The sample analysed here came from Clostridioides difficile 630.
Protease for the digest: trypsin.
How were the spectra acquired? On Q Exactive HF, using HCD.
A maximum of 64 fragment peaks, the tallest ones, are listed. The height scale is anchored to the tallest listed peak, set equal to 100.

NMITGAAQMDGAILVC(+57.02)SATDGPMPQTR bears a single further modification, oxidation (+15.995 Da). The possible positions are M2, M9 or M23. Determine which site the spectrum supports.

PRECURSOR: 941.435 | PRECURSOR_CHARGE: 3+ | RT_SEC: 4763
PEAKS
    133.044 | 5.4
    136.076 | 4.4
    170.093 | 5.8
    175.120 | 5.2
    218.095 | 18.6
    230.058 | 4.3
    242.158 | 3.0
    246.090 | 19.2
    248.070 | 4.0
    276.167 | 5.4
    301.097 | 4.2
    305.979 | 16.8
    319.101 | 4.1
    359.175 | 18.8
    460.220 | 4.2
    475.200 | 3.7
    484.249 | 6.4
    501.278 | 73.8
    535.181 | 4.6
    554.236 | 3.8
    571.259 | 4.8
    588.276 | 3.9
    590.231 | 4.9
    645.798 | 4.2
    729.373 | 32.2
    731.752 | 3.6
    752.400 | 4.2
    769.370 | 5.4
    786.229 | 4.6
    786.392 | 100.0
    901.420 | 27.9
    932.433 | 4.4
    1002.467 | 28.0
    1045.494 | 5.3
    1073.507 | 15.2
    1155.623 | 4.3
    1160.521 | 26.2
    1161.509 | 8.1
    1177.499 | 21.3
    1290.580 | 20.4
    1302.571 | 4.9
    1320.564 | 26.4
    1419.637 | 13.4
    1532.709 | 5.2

Result: site M9, NMITGAAQM(+15.99)DGAILVC(+57.02)SATDGPMPQTR. Putting the modification on M9 matches b2 at 246.090, b3 at 359.175 and b4 at 460.220; putting it on M2 does not. There is a fit between y6 at 729.373, y7 at 786.392 and y9 at 1002.467 and M9, and none between y6 at 729.373, y7 at 786.392 and y9 at 1002.467 and M23.

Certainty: high
Fragment annotation: y7 (786.39) | y4 (501.28) | y6 (729.37) | y9 (1002.47) | y8 (901.42) | y12 (1320.56) | b12 (1177.50) | b13 (1290.58) | b2 (246.09) | b3 (359.18) | a2 (218.10) | y10 (1073.51) | y13 (1419.64) | y4-NH3 (484.25) | C(cam) immonium (133.04) | b8-H2O (769.37) | y2 (276.17) | y1 (175.12) | y14 (1532.71) | y12-H2O (1302.57) | b6-NH3 (571.26) | int. C(+57.02)S-H2O (230.06) | b4 (460.22) | int. C(+57.02)S (248.07) | b6 (588.28)